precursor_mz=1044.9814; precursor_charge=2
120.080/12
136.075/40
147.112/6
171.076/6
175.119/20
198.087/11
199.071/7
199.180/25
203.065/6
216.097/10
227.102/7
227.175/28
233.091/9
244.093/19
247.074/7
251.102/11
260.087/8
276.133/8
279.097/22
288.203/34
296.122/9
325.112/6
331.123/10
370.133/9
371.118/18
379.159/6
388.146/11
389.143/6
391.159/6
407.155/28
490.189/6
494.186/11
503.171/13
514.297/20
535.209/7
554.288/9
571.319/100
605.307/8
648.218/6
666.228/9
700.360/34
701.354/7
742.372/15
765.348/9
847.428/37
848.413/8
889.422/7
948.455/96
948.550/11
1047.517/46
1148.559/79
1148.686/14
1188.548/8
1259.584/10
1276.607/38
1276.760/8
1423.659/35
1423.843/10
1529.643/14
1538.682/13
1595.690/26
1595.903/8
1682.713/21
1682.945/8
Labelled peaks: 175.119 -> y1 +R; 288.203 -> y2 +I; 514.297 -> y4 +PE; 571.319 -> y5 +G; 700.360 -> y6 +E; 847.428 -> y7 +F; 279.097 -> b2 +YD; 407.155 -> b3 +Q; 494.186 -> b4 +S; 554.288 -> y5-NH3; 389.143 -> b3-H2O; 251.102 -> a2; 379.159 -> a3; 260.087 -> internal SGD; 331.123 -> internal DQS; 388.146 -> internal DQSG; 391.159 -> internal DFQ; 120.080 -> Imm-F; 136.075 -> Imm-Y
Ranking:
* YDQSGDFQTVTFEGPEIR | 0.99
Chemical formula: C92H133N23O33
Monoisotopic mass: 2087.9436 Da
Mass error: +2.2 ppm
Matched intensity: 37%
From protein: Collagen alpha-1(XIV) chain (COL14A1, Q05707)
Position in protein: 1333-1350
Taxon: Homo sapiens

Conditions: The sample was prepared from Homo sapiens. Conditions of this sample: clinical group: histologically normal; time: adult; material: ovary; extract: basic reversed-phase peptide fractionation; method: basic reversed-phase fractionation, LTQ Orbitrap Elite; fraction: 05. Which fragmentation method? HCD.